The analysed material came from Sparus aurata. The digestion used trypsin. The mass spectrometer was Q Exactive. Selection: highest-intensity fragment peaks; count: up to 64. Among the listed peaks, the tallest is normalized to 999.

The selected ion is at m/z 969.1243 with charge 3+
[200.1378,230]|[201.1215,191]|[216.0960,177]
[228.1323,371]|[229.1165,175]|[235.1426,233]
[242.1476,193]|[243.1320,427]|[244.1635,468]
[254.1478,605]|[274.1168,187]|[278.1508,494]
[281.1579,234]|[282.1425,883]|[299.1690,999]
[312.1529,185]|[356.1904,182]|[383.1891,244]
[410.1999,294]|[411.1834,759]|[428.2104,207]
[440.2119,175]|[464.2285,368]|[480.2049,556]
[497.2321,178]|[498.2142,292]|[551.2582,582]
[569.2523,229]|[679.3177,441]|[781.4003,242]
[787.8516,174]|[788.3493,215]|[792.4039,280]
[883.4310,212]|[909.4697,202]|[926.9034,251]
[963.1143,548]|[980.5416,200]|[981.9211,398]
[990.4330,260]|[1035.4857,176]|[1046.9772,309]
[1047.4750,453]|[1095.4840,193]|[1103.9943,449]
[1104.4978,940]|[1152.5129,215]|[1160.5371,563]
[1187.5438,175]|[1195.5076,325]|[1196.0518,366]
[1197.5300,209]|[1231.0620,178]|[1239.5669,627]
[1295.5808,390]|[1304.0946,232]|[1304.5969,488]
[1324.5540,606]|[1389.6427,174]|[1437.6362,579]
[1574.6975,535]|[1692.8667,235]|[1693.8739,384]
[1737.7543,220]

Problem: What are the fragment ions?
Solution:
- LN-CO internal, 200.1378
- QS internal, 216.0960
- LN internal, 228.1323
- IQ internal, 242.1476
- LE internal, 243.1320
- SW internal, 274.1168
- y2, 278.1508
- b3-H2O, 281.1579
- b3-NH3, 282.1425
- b3, 299.1690
- NIQ internal, 356.1904
- b4-H2O, 410.1999
- b4-NH3, 411.1834
- b4, 428.2104
- y3, 464.2285
- b5-H2O, 497.2321
- b5-NH3, 498.2142
- y4, 551.2582
- b6-NH3, 569.2523
- y5, 679.3177
- y12++, 787.8516
- y12++ isotope, 788.3493
- y6, 792.4039
- prec-H2O+++, 963.1143
- y15-NH3++, 981.9211
- y15++, 990.4330
- y8, 1035.4857
- y16++, 1046.9772
- y16++ isotope, 1047.4750
- y17-NH3++, 1095.4840
- y17++, 1103.9943
- y17++ isotope, 1104.4978
- y18++, 1160.5371
- y19-NH3++, 1187.5438
- y9, 1195.5076
- y19++, 1196.0518
- y20-NH3++, 1231.0620
- y20++, 1239.5669
- y21-NH3++, 1295.5808
- y21++, 1304.0946
- y21++ isotope, 1304.5969
- y10, 1324.5540
- y11, 1437.6362
- y12, 1574.6975
- y13, 1737.7543

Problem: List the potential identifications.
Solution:
1) QGLESALNIQNYHLEC(cam)NEIQSWMK [0.99]

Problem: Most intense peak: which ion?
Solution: The ion b3 gives the peak at m/z 299.1690; it corresponds to the first 3 residues (QGL), charge 1+.

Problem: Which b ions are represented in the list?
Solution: b3 and b4.